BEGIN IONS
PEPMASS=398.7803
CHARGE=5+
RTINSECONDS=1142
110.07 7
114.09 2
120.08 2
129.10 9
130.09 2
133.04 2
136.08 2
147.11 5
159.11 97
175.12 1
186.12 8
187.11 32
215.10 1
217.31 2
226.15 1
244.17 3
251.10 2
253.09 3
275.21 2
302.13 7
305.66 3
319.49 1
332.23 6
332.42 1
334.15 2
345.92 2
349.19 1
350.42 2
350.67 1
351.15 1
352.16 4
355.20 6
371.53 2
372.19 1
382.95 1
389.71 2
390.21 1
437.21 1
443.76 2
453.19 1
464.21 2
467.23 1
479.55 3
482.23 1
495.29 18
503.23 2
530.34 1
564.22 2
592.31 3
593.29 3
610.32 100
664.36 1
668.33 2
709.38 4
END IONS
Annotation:
mz,ion
147.11,y1 +K
244.17,y2 +P
564.22,y4 +C(cam)C(cam)
351.15,y5++ +H
453.19,y7++ +FG
479.55,y11+++
503.23,y12+++ +A
253.09,b2 +HD
352.16,b3 +V
129.10,y1-H2O
130.09,y1-NH3
226.15,y2-H2O
334.15,b3-H2O
110.07,imm. H
120.08,imm. F
133.04,imm. C(cam)
First choice: HDVMAHVH(cam)TFGHC(cam)C(cam)PK (confidence 0.15) / HDVMAH(cam)VHTFGHC(cam)C(cam)PK (confidence 0.15) / something else (confidence 0.70)
Neutral mass: 1988.865 Da

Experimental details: The origin of the sample is Homo sapiens. Digestion protease: trypsin. Mass spectrometer: Q Exactive. Fragmentation method: HCD.